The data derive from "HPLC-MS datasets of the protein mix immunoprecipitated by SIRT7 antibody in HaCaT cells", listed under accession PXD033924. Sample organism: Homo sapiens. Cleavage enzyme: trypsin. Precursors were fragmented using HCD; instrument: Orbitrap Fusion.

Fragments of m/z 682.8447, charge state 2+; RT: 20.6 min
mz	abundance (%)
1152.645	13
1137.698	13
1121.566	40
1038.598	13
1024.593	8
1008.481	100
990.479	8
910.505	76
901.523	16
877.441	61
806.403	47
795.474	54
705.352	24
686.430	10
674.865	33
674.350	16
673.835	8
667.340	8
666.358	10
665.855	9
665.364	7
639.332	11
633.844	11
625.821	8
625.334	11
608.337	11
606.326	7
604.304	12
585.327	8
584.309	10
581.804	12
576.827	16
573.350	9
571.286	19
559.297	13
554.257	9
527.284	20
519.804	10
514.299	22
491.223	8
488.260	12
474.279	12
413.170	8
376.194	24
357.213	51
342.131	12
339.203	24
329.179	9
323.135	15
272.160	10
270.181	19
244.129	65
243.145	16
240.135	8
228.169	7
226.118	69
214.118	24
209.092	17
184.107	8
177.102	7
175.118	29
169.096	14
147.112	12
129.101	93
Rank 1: DKIMATTIDNSR
Estimated probability: 0.99
Molecular formula: C55H97N17O21S | Theoretical neutral mass: 1363.6766 Da | Precursor mass error: -1.3 ppm | Bond coverage: 10 of 11 | Organism: Homo sapiens | Stretches of unproven order: N10-S11
Labelled peaks: 175.12 is y1, 226.12 is b2-H2O, 244.13 is b2, 339.20 is b3-H2O, 357.21 is b3, 376.19 is y3, 488.26 is b4, 491.22 is y4, 559.30 is b5, 604.30 is y5, 625.33 is y11²⁺, 673.84 is precursor-H2O²⁺, 705.35 is y6, 806.40 is y7, 877.44 is y8, 990.48 is y9-H2O, 1008.48 is y9, 1121.57 is y10